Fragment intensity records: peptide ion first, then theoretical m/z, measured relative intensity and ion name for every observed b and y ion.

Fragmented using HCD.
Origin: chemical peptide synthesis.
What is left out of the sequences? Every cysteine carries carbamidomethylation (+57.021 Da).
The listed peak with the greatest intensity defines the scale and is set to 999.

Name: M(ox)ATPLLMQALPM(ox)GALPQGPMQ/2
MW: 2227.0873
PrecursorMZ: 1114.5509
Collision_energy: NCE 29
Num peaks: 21
147.076 120 y1
219.080 40 b2
278.117 10 y2
320.127 40 b3
375.170 90 y3
432.191 150 y4
530.264 30 b5
560.250 20 y5
643.348 60 b6
657.302 999 y6
770.387 120 y7
774.389 40 b7
898.445 40 y9
902.447 60 b8
973.485 120 b9
1086.569 260 b10
1142.533 280 y11
1255.617 30 y12
1330.657 20 b12
1458.715 40 b14
1571.799 90 b15

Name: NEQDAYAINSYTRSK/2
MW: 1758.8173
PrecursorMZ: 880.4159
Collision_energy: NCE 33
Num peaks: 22
234.145 23 y2
244.093 402 b2
372.151 172 b3
390.246 23 y3
487.178 195 b4
491.294 103 y4
558.215 161 b5
637.330 57 y11++
654.357 103 y5
694.844 23 y12++
721.279 57 b6
741.389 218 y6
758.873 172 y13++
792.316 23 b7
823.394 57 y14++
855.432 689 y7
968.516 528 y8
1039.553 999 y9
1202.616 620 y10
1273.654 310 y11
1388.680 333 y12
1516.739 103 y13

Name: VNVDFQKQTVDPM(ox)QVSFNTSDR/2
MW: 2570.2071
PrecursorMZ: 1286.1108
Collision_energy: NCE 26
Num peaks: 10
175.119 143 y1
703.341 71 b6
826.369 214 y7
831.436 71 b7
959.495 143 b8
1072.507 143 y18++
1159.611 143 b10
1274.638 928 b11
1297.584 999 y11
1412.611 143 y12

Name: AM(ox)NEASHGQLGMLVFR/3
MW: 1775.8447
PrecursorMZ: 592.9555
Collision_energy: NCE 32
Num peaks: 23
175.119 230 y1
219.080 300 b2
322.187 180 y2
333.123 40 b3
421.256 250 y3
462.165 50 b4
471.690 50 b9++
534.340 320 y4
579.316 350 y10++
622.832 250 y11++
658.351 440 y12++
665.380 210 y5
722.402 879 y6
722.872 260 y13++
779.893 999 y14++
835.486 360 y7
853.411 60 y15++
942.373 40 b9
963.544 140 y8
1020.566 500 y9
1112.479 50 b11
1157.625 80 y10
1244.657 60 y11

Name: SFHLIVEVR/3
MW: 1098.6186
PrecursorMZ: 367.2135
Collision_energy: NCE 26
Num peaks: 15
175.119 180 y1
235.108 10 b2
251.653 50 y4++
274.187 649 y2
299.671 10 b5++
372.167 559 b3
403.230 999 y3
433.266 80 y7++
485.251 629 b4
502.298 669 y4
506.801 40 y8++
598.335 340 b5
615.382 100 y5
697.403 30 b6
728.466 120 y6

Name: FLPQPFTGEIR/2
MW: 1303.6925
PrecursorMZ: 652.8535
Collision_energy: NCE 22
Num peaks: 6
261.160 50 b2
486.271 20 b4
522.777 999 y9++
579.319 10 y10++
819.436 160 y7
1044.547 70 y9

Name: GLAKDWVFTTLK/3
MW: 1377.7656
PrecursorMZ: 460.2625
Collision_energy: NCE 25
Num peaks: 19
147.113 50 y1
171.113 120 b2
242.150 10 b3
260.197 60 y2
305.184 140 y5++
336.179 30 b6++
361.245 110 y3
370.245 20 b4
385.713 10 b7++
462.292 310 y4
485.272 50 b5
569.319 60 y9++
604.837 500 y10++
609.361 999 y5
671.351 470 b6
708.429 60 y6
770.420 190 b7
894.508 30 y7
1009.535 90 y8

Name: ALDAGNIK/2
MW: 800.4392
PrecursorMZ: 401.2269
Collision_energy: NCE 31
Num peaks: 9
147.113 100 y1
185.128 200 b2
260.197 180 y2
300.155 70 b3
374.240 50 y3
431.261 220 y4
502.298 380 y5
617.325 999 y6
730.409 60 y7